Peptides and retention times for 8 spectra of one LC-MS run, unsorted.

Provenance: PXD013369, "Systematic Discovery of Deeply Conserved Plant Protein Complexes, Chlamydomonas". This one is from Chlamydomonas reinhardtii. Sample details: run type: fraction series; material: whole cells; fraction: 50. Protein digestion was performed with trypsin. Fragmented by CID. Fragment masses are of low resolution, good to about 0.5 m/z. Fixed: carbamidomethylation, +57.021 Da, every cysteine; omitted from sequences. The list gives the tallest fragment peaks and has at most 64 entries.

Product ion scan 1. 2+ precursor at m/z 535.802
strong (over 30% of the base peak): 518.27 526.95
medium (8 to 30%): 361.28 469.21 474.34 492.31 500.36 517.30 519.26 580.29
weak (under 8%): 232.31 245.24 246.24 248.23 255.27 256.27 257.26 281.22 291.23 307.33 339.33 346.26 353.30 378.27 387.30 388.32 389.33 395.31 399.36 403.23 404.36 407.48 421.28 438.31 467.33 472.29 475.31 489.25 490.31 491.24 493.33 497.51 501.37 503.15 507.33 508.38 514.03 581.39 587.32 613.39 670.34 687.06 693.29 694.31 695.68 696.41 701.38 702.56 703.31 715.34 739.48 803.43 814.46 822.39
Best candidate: QQINLLEGR
Estimated confidence: secure
Annotated peaks:
232.31 y2
353.30 b3-NH3
361.28 y3
467.33 b4-NH3
474.34 y4
475.31 y4 M+1
526.95 precursor-H2O++
580.29 b5-NH3
581.39 b5-NH3 M+1
587.32 y5
701.38 y6
814.46 y7
822.39 b7-NH3
RT: 35.3 min

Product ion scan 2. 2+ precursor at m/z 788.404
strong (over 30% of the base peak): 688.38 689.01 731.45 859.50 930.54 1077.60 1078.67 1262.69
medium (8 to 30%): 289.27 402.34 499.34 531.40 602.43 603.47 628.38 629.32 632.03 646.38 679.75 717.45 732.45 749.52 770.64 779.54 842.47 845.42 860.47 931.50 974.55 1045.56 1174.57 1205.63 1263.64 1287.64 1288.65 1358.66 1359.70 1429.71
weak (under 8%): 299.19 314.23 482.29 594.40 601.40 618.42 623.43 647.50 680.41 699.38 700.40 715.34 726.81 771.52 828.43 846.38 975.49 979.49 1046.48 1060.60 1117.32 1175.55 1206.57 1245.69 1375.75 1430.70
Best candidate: AELGQFAQEAELAAK
Estimated confidence: secure
Annotated peaks:
289.27 y3
314.23 b3
402.34 y4
482.29 b5-NH3
499.34 b5
531.40 y5
594.40 y11-H2O++
602.43 y6
618.42 a6
628.38 b6-H2O
629.32 b6-NH3
632.03 y12++
646.38 b6
647.50 b6 M+1
688.38 y13++
699.38 b7-H2O
700.40 b7-NH3
717.45 b7
731.45 y7
732.45 y7 M+1
779.54 precursor-H2O++
828.43 b8-NH3
842.47 y8-NH3
845.42 b8
846.38 b8 M+1
859.50 y8
860.47 y8 M+1
930.54 y9
931.50 y9 M+1
974.55 b9
975.49 b9 M+1
1045.56 b10
1046.48 b10 M+1
1060.60 y10-NH3
1077.60 y10
1078.67 y10 M+1
1174.57 b11
1175.55 b11 M+1
1205.63 y11
1206.57 y11 M+1
1245.69 y12-NH3
1262.69 y12
1263.64 y12 M+1
1287.64 b12
1288.65 b12 M+1
1358.66 b13
1359.70 b13 M+1
1375.75 y13
1429.71 b14
1430.70 b14 M+1
RT: 48.4 min

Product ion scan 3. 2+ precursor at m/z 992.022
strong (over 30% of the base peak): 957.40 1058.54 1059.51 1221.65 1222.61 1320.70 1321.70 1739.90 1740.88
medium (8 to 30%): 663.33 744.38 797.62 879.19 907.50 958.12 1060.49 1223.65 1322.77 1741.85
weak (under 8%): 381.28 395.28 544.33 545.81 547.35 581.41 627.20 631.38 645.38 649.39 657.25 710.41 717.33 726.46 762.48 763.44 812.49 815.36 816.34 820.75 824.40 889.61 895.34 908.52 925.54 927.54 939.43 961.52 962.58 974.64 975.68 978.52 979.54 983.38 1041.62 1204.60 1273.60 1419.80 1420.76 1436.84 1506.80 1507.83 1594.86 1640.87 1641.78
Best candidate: ILYSSVVYPHNYGFVPK
Estimated confidence: secure
Annotated peaks:
547.35 y5
645.38 b6-H2O
663.33 b6
710.41 y6
744.38 b7-H2O
762.48 b7
763.44 b7 M+1
797.62 y14++
824.40 y7
879.19 y15++
907.50 b8-H2O
925.54 b8
961.52 y8
1041.62 y9-NH3
1058.54 y9
1059.51 y9 M+1
1204.60 y10-NH3
1221.65 y10
1222.61 y10 M+1
1273.60 b11
1320.70 y11
1321.70 y11 M+1
1436.84 b12
1506.80 y13
1507.83 y13 M+1
1640.87 b14
1641.78 b14 M+1
1739.90 b15
1740.88 b15 M+1
RT: 47.2 min

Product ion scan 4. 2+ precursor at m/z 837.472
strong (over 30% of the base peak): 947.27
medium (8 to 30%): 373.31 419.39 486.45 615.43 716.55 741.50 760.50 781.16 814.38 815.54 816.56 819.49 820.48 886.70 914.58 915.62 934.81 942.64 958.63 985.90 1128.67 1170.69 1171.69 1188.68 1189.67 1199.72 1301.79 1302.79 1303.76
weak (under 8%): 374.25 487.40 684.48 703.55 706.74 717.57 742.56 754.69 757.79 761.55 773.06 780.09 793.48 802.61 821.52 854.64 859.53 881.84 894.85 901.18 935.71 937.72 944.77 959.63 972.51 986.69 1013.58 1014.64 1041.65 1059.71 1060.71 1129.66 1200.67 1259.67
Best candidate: TFLLADVVVTEIPEK
Estimated confidence: secure
Annotated peaks:
373.31 y3
374.25 y3 M+1
486.45 y4
487.40 y4 M+1
615.43 y5
716.55 y6
717.57 y6 M+1
760.50 b7
761.55 b7 M+1
815.54 y7
816.56 y7 M+1
859.53 b8
914.58 y8
915.62 y8 M+1
958.63 b9
1013.58 y9
1014.64 y9 M+1
1041.65 b10-H2O
1059.71 b10
1128.67 y10
1129.66 y10 M+1
1170.69 b11-H2O
1171.69 b11-H2O M+1
1188.68 b11
1189.67 b11 M+1
1199.72 y11
1200.67 y11 M+1
1301.79 b12
RT: 56.4 min

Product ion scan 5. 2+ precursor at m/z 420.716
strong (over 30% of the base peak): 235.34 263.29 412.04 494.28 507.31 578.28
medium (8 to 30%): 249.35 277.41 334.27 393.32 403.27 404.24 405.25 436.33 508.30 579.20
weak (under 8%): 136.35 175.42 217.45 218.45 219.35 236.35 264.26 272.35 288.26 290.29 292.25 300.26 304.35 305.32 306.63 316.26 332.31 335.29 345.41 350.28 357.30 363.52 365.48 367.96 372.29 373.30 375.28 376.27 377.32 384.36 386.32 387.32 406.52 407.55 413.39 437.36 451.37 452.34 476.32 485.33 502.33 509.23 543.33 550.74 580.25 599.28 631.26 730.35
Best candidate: DFAAAFAK
Estimated confidence: secure
Annotated peaks:
235.34 a2
263.29 b2
316.26 b3-H2O
334.27 b3
365.48 y3
412.04 precursor-H2O++
436.33 y4
437.36 y4 M+1
476.32 b5
507.31 y5
508.30 y5 M+1
578.28 y6
579.20 y6 M+1
RT: 39.4 min

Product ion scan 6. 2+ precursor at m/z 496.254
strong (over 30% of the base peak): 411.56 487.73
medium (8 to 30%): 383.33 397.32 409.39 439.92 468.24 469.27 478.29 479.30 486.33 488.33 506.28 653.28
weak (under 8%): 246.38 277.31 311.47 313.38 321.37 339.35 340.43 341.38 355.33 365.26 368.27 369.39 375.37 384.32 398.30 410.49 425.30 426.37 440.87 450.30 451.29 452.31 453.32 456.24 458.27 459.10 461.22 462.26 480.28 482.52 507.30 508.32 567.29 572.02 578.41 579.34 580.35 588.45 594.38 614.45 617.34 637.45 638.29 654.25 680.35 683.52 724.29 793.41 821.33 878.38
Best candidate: LGPAFMEAR
Estimated confidence: secure
Annotated peaks:
339.35 b4
375.37 y3
411.56 y7++
439.92 y8++
468.24 b5-H2O
486.33 b5
487.73 precursor-H2O++
506.28 y4
507.30 y4 M+1
617.34 b6
653.28 y5
654.25 y5 M+1
724.29 y6
878.38 y8
RT: 38.1 min

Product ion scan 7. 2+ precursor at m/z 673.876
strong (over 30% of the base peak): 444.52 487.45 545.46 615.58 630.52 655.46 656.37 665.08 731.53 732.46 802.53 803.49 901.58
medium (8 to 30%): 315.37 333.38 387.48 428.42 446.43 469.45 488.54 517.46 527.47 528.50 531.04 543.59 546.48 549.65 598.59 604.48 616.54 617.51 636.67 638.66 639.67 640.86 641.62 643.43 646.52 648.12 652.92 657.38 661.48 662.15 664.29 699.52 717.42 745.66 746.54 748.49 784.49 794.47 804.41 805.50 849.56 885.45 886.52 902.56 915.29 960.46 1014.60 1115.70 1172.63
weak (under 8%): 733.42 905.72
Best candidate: CATLVATSVGLVR
Estimated confidence: secure
Annotated peaks:
315.37 b3-H2O
333.38 b3
387.48 y3
428.42 b4-H2O
444.52 y4
446.43 b4
517.46 a5
527.47 b5-H2O
528.50 b5-H2O M+1
543.59 y5
545.46 b5
546.48 b5 M+1
630.52 y6
665.08 precursor-H2O++
699.52 b7-H2O
717.42 b7
731.53 y7
802.53 y8
803.49 y8 M+1
901.58 y9
902.56 y9 M+1
960.46 b10
1014.60 y10
1115.70 y11
1172.63 b12
RT: 44.3 min

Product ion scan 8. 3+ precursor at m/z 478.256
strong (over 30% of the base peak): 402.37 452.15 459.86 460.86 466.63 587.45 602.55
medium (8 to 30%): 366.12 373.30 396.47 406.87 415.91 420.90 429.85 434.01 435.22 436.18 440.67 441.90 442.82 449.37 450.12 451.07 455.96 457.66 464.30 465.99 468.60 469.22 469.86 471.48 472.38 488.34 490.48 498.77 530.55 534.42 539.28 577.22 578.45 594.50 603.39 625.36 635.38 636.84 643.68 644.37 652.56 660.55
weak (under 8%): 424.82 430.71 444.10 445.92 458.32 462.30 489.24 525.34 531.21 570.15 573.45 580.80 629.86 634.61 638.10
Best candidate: LDHAVGNTHDLIK
Estimated confidence: secure
Annotated peaks:
366.12 b3
373.30 y3
402.37 y11+++
420.90 y7++
449.37 y8++
488.34 y4
498.77 y9++
534.42 y10++
587.45 b11++
625.36 y5
660.55 y12++
RT: 19.3 min